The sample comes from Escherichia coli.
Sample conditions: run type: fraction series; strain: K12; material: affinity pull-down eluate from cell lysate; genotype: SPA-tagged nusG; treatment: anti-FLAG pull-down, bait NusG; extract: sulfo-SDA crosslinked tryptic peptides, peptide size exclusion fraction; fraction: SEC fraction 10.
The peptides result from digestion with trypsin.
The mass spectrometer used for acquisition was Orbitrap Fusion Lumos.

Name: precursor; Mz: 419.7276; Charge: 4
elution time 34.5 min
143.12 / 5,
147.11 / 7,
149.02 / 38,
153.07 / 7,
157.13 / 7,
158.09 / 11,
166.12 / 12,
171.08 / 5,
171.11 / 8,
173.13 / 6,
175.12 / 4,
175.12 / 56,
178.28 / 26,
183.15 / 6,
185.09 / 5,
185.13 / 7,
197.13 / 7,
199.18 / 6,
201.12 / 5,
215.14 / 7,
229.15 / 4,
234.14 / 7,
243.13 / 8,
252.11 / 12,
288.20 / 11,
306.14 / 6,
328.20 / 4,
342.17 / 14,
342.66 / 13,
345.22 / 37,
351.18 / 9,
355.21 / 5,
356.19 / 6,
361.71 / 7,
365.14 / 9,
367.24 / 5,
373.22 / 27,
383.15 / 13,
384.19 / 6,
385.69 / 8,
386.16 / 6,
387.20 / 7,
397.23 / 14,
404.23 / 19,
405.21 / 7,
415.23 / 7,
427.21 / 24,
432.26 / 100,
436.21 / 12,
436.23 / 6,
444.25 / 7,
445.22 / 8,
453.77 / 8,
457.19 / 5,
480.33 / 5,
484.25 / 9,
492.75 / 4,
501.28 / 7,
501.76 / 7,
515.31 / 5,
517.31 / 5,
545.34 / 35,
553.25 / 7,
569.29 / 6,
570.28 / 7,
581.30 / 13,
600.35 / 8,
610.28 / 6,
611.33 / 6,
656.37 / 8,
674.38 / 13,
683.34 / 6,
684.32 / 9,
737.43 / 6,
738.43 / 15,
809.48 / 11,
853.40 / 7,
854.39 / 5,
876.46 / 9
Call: QHHALNSTLEISGLR
Assignment confidence: 0.99
Error: +0.7 ppm; Intensity explained: 51%; Protein's organism: Escherichia coli
Interpreted peaks: internal GL-CO at 143.12 | internal AL-CO at 157.13 | y1-NH3+ at 158.09 | internal GL at 171.11 | internal IS-CO at 173.13 | y1+ at 175.12 | internal AL at 185.13 | internal TL-H2O at 197.13 | internal IS at 201.12 | internal TL at 215.14 | internal LE at 243.13 | y2+ at 288.20 | y3-NH3+ at 328.20 | b6-H2O++ at 342.17 | b6-NH3++ at 342.66 | y3+ at 345.22 | b6++ at 351.18 | b7-H2O++ at 385.69 | b3-NH3+ at 386.16 | y4+ at 432.26 | b8-H2O++ at 436.21 | internal HALN at 436.23 | b8++ at 445.22 | b4-NH3+ at 457.19 | b9-H2O++ at 492.75 | b9++ at 501.76 | y5+ at 545.34 | b5-H2O+ at 569.29 | b5-NH3+ at 570.28 | y6-H2O+ at 656.37 | y6+ at 674.38 | b6-H2O+ at 683.34 | b6-NH3+ at 684.32